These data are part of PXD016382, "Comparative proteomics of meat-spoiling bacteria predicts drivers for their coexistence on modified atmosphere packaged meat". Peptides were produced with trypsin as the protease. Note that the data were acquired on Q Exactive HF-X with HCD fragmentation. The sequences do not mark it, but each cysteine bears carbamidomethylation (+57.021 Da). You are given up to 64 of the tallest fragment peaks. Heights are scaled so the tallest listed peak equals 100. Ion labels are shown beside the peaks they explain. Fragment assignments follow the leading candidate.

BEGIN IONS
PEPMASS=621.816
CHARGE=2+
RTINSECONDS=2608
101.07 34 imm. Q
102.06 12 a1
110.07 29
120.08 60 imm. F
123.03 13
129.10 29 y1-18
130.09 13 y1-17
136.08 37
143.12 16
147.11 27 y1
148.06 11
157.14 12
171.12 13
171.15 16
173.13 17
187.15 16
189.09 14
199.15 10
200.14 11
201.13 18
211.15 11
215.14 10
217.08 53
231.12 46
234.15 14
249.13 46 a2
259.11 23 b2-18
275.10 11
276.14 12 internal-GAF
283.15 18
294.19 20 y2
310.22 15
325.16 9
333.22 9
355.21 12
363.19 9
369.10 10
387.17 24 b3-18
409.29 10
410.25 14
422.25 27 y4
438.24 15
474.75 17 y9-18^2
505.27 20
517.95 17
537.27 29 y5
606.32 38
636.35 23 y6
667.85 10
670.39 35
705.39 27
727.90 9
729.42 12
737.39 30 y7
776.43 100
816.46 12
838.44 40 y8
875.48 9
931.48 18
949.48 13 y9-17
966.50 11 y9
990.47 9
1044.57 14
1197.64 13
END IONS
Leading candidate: EFQTTVDGAFK
Probability correct: 99%
Modifications: none
Molecular formula: C56H83N13O19
Calculated mass: 1241.5928 Da
Backbone bonds with an ion: 8 of 10
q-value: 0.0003
Species: Brochothrix thermosphacta
Stretches of unproven order: E1-F2, G8-A9
Likely interfering peptide: EFKDNGIDAVAVTGDVSK (3+, m/z 622.32): 234.15 y2 | 333.22 y3 | 505.27 y5 | 606.32 y6 | 705.39 y7 | 776.43 y8 | 990.47 b9